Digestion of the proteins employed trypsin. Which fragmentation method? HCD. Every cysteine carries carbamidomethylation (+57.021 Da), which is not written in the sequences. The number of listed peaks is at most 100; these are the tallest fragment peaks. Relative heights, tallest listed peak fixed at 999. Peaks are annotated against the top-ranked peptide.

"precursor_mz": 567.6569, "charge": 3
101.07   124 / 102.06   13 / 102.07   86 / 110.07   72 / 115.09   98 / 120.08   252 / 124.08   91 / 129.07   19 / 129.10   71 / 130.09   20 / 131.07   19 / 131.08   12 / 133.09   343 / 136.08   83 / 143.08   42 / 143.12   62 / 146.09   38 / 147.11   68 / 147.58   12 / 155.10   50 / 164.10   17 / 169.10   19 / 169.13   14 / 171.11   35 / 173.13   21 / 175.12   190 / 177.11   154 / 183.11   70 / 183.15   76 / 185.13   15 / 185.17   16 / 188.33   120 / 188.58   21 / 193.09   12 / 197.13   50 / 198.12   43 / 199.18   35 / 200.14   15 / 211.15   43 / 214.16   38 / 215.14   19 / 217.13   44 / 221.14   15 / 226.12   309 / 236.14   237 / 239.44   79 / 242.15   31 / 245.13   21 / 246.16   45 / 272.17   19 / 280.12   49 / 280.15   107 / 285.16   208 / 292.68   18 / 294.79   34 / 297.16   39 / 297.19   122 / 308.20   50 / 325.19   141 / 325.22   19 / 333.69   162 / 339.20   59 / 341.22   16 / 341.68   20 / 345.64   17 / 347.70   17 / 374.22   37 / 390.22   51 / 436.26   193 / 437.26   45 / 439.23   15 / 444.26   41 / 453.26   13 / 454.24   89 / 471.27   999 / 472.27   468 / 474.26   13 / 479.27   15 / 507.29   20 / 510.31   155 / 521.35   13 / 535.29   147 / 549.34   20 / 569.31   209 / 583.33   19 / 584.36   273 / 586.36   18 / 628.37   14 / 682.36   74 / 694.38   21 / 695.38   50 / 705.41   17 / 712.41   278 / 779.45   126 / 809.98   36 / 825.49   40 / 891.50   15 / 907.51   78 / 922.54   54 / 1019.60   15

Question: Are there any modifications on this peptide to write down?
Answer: Yes, namely cyclisation to pyroglutamate on the N-terminus.

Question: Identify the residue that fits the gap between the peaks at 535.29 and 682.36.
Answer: The residue matching the gap of 147.07 is phenylalanine (F), residue mass 147.07.

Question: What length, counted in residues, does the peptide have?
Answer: 15 amino acid residues.

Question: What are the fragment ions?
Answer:
| m/z | ion |
|---|---|
| 175.12 | y1 |
| 246.16 | y2 |
| 374.22 | y3 |
| 471.27 | y4 |
| 236.14 | y4^2 |
| 584.36 | y5 |
| 292.68 | y5^2 |
| 712.41 | y6 |
| 825.49 | y7 |
| 1019.60 | y9 |
| 510.31 | y9^2 |
| 535.29 | b5 |
| 682.36 | b6 |
| 453.26 | y4-H2O |
| 454.24 | y4-NH3 |
| 695.38 | y6-NH3 |
| 183.11 | a2 |
| 507.29 | a5 |
| 297.16 | int. PQA |
| 308.20 | int. PPL |
| 325.19 | int. VPQ |
| 339.20 | int. PLQ |
| 549.34 | int. PPLQI |
| 569.31 | int. PQVFP |
| 101.07 | immonium Q |
| 120.08 | immonium F |

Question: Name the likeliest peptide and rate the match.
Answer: [Gln->pyro-Glu]-QVPQVFPPLQIPQAR
Match probability: 0.99